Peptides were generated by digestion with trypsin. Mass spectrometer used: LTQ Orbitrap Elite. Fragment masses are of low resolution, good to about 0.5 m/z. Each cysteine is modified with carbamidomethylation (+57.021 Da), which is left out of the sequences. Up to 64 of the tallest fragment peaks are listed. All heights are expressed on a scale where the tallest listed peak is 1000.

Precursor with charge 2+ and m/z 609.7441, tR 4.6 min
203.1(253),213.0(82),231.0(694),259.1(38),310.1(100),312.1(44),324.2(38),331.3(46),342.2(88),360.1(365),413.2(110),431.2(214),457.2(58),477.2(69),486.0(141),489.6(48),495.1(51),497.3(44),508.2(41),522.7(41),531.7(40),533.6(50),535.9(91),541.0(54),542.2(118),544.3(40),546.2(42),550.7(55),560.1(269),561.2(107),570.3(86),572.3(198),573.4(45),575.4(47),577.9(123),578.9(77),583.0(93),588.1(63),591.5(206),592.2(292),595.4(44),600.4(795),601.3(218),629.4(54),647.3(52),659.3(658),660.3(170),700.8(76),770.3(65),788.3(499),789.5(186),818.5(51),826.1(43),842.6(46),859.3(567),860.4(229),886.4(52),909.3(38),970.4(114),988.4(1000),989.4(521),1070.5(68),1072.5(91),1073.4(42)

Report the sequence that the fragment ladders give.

The precursor at m/z 609.7441, charge 2+, has a neutral mass of 1217.474 Da.

For the y series, read from the C-terminus and start from water plus a proton (19.018):
y2 310.1: +291.1 = tentatively C(+57.02) + M, or K/Q + Y, order unknown
y3 457.2: +147.1 = maybe F, or M(+15.99)
y4 572.3: +115.1 = D
y5 659.3: +87.0 = S
y6 788.3: +129.0 = E
y7 859.3: +71.0 = A
y8 988.4: +129.1 = E
What remains between the final y ion and the whole peptide (MH+)? 230.1 = tentatively D + D, or E + T, or M + V, order unknown

Starting from a proton (1.007), the b series reads from the N-terminus:
b2 231.0: +230.0 = tentatively D + D, or E + T, or M + V, order unknown
b3 360.1: +129.1 = E
b4 431.2: +71.1 = A
b5 560.1: +128.9 = E
b6 647.3: +87.2 = S
b8 909.3: +262.0 = tentatively D + F, or D + M(+15.99), or M + M, or V + Y, order unknown
b9 1072.5: +163.2 = Y
Step from the last b ion to MH+ less water: 128.0 = K/Q

Reading, N- to C-terminus: [230.0 Da]EAESD[147.1 Da]Y(K/Q) (unresolved stretches are given as masses).

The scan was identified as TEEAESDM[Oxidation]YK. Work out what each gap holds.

TE accounts for the 230.0 gap (calc. 230.090).
M[Oxidation] accounts for the 147.1 gap (calc. 147.035).
Whole peptide: calculated 1217.476 Da, measured 1217.474.

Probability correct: 99%
Peak identities: {"310.1": "y2", "457.2": "y3", "572.3": "y4", "659.3": "y5", "788.3": "y6", "859.3": "y7", "988.4": "y8", "231.0": "b2", "360.1": "b3", "431.2": "b4", "560.1": "b5", "647.3": "b6", "909.3": "b8", "1072.5": "b9", "770.3": "y6-18", "970.4": "y8-18", "213.0": "b2-18", "342.2": "b3-18", "413.2": "b4-18", "542.2": "b5-18", "203.1": "a2", "600.4": "prec-18^2", "561.2": "b5+i", "573.4": "y4+i", "660.3": "y5+i", "860.4": "y7+i", "989.4": "y8+i", "1073.4": "b9+i"}